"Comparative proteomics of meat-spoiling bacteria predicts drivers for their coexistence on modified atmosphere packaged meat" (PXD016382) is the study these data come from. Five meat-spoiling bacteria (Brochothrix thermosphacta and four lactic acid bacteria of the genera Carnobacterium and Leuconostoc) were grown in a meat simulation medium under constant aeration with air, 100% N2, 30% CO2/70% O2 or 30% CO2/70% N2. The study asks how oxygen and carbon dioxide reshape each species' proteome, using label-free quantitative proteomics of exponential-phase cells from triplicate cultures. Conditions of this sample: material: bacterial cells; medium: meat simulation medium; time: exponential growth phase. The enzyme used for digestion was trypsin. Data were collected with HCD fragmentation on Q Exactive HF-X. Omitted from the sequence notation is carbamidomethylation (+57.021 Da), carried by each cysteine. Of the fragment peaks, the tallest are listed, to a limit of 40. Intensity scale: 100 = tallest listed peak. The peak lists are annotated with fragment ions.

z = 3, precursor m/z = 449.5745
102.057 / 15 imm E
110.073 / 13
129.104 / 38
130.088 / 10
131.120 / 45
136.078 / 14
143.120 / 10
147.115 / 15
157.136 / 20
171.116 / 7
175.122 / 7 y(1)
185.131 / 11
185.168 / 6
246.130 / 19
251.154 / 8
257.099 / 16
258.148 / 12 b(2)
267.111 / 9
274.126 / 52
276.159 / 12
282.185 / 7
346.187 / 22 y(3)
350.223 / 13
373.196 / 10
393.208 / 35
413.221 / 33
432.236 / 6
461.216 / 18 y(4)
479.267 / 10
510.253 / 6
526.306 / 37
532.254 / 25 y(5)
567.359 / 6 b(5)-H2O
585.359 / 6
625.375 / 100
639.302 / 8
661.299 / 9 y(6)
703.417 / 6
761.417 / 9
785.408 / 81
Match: KELLTTEADGNR (confidence 0.90)
Modified residues: none; Theoretical neutral mass: 1345.6838 Da; Precursor mass error: +13.3 ppm; Cleavages seen: 6 of 11; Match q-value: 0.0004; Protein: CopY/TcrY family copper transport repressor (RAK27_05980, A0AAW9JX34); Position in protein: 56-67; Protein's organism: Carnobacterium maltaromaticum
Probable co-eluting peptide: LCVLHEK [z=2] - 147.115 y(1), 274.126 b(2), 276.159 y(2), 373.196 b(3), 413.221 y(3), 526.306 y(4), 625.375 y(5), 785.408 y(6)